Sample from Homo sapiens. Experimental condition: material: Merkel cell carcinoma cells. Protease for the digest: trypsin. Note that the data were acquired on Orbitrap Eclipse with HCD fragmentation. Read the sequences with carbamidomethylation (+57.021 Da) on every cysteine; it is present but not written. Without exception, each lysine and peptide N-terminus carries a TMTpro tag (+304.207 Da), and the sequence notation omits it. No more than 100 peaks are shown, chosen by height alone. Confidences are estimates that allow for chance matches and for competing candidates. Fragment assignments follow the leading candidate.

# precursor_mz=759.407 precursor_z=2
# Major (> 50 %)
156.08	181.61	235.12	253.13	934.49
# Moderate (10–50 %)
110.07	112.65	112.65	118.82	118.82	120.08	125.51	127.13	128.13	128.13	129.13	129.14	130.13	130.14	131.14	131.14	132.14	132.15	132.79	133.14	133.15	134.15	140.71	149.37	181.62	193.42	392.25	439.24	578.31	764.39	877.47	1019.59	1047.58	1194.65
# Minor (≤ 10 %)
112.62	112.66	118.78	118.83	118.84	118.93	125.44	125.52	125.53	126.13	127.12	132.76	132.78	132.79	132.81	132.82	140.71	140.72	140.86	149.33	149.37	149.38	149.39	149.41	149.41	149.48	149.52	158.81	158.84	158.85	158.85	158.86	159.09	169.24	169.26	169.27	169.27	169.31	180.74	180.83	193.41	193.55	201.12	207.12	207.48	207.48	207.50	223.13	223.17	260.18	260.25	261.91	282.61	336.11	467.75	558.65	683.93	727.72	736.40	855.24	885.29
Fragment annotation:
y1 156.08
y2 253.13
b1 392.25
b3 578.31
b4 764.39
b5 877.47
b6 934.49
b7 1047.58
b8 1194.65
y2-H2O 235.12
a4 736.40
a7 1019.59
H immonium 110.07
F immonium 120.08
W immonium 159.09
reporter 126.13
reporter 127.12
reporter 127.13
reporter 128.13
reporter 128.13
reporter 129.13
reporter 129.14
reporter 130.13
reporter 130.14
reporter 131.14
reporter 131.14
reporter 132.14
reporter 132.15
reporter 133.14
reporter 133.15
reporter 134.15
Proposed peptide: SADWLGLFAPH
Match confidence: confident
Other contenders: none found
PTMs: only the fixed ones
Formula: C66[13C]7H105N15[15N]2O18
Calculated mass: 1516.7999 Da
Source protein: Acyl-coenzyme A diphosphatase NUDT19 (NUDT19, A8MXV4)
Location: 73-83
Observed mass: 1516.799 Da
Order not shown by the fragments: A2-D3